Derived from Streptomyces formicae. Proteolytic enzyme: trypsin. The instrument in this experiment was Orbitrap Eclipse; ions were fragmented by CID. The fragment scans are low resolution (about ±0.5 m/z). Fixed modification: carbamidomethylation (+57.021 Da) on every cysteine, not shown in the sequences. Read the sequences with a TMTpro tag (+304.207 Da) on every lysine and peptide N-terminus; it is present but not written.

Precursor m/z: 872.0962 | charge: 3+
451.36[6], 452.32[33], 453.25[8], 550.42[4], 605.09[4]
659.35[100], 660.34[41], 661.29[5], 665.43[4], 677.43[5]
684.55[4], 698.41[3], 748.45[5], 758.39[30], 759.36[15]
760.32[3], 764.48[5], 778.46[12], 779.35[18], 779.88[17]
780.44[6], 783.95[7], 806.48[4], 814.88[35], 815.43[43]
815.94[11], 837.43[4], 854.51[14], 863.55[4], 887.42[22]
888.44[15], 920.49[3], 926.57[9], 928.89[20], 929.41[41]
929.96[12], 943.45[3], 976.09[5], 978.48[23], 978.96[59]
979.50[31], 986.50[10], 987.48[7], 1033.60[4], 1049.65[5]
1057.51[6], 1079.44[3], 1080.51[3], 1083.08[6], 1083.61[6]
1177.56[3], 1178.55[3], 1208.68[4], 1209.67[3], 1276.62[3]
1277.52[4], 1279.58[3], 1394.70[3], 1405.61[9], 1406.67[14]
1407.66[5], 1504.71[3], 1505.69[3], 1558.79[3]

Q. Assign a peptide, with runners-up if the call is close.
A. FPQTPEGFADYAVEVPSQGDR
Certainty: 99%

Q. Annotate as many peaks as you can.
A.
| m/z | ion |
|---|---|
| 452.32 | b_1 |
| 453.25 | b_1 13C |
| 659.35 | y_6 |
| 660.34 | y_6 13C |
| 677.43 | b_3 |
| 758.39 | y_7 |
| 759.36 | y_7 13C |
| 778.46 | b_4 |
| 779.35 | b_11++ |
| 814.88 | b_12++ |
| 887.42 | y_8 |
| 888.44 | y_8 13C |
| 929.41 | b_14++ |
| 978.96 | b_15++ |
| 986.50 | y_9 |
| 1057.51 | y_10 |
| 1208.68 | b_8 |
| 1209.67 | b_8 13C |
| 1279.58 | b_9 |
| 1394.70 | b_10 |
| 1406.67 | y_13 |
| 1407.66 | y_13 13C |

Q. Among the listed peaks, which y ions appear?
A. y6, y7, y8, y9, y10 and y13.

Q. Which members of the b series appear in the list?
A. b1, b3, b4, b8, b9, b10, b11, b12, b14 and b15.

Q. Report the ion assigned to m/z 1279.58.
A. m/z 1279.58 corresponds to b_9, i.e. the first 9 residues (FPQTPEGFA), charge 1+.

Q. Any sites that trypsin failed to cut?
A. There are none.